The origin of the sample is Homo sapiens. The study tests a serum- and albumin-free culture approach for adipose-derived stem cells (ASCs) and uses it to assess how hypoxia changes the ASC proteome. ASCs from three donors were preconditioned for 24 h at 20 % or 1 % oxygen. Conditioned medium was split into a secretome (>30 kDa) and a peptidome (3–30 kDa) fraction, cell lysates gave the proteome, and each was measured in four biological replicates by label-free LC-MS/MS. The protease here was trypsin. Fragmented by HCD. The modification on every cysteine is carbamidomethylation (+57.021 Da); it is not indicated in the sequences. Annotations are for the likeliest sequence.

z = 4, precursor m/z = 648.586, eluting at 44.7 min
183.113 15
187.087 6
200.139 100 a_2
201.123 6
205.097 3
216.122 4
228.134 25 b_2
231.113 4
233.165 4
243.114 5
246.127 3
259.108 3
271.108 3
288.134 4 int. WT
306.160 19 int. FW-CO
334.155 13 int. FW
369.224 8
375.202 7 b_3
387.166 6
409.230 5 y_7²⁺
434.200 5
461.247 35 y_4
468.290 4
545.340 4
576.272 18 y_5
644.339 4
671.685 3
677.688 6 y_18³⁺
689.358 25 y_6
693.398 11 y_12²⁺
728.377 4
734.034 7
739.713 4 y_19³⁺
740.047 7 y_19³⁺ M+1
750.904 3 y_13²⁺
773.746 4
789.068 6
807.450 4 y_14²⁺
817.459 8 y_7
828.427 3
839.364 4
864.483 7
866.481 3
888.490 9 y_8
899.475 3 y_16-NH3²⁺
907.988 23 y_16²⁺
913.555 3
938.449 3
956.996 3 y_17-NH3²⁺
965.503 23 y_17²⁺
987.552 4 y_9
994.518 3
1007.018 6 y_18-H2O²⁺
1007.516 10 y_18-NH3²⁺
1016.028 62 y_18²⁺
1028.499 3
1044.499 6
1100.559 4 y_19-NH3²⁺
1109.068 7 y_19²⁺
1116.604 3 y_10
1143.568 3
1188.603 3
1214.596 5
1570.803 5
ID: NIFWTDSNLDRIEVAKLDGTQR
P(correct): 0.99
Close rivals: -
Calculated mass: 2590.3140 Da
Bonds covered: 15 of 21
Source protein: Nidogen-1 (NID1, P14543)
Location: 1034-1055